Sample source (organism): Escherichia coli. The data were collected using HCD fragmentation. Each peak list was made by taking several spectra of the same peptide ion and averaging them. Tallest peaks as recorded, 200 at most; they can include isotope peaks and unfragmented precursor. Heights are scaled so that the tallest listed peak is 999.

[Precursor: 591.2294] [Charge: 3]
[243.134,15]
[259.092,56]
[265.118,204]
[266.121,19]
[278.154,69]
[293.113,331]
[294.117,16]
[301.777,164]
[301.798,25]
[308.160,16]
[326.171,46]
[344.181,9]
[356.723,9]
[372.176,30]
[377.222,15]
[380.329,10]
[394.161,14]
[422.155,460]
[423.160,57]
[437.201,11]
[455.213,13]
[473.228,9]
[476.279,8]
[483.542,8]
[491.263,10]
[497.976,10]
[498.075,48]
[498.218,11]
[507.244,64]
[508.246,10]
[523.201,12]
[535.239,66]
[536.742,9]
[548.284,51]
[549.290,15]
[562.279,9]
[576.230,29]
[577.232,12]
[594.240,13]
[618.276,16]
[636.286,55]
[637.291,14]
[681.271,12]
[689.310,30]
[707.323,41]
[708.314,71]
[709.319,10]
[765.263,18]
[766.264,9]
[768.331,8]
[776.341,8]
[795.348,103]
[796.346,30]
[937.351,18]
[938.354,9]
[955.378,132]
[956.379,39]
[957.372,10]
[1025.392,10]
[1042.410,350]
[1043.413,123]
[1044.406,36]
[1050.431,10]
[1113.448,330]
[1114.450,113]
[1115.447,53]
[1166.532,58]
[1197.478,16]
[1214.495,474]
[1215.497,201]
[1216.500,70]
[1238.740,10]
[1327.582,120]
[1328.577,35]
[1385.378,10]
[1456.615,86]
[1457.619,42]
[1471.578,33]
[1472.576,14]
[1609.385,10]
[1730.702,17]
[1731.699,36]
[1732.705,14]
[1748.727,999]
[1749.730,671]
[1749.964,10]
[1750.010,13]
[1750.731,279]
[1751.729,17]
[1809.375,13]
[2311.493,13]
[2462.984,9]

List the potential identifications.
YEEITAS(+79.97)CSC(+57.02)GNVMK
P(correct): 95%
Also possible: YEEITASCS(+79.97)C(+57.02)GNVMK (prob. 5%)

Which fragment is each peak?
y2 (278.154), y3 (377.222), y4 (491.263), y5 (548.284), y6 (708.314), y7 (795.348), b2 (293.113), b3 (422.155), b4 (535.239), b5 (636.286), b6 (707.323), b5-H2O (618.276), b6-H2O (689.310), b7-H3PO4 (776.341), a2 (265.118), a3 (394.161), a4 (507.244), int EIT-H2O (326.171), int EIT (344.181), int EEI (372.176), int EEIT (473.228), a2 isotope (266.121), b2 isotope (294.117), b3 isotope (423.160), a4 isotope (508.246), y5 isotope (549.290), b5 isotope (637.291), y6 isotope (709.319), y7 isotope (796.346)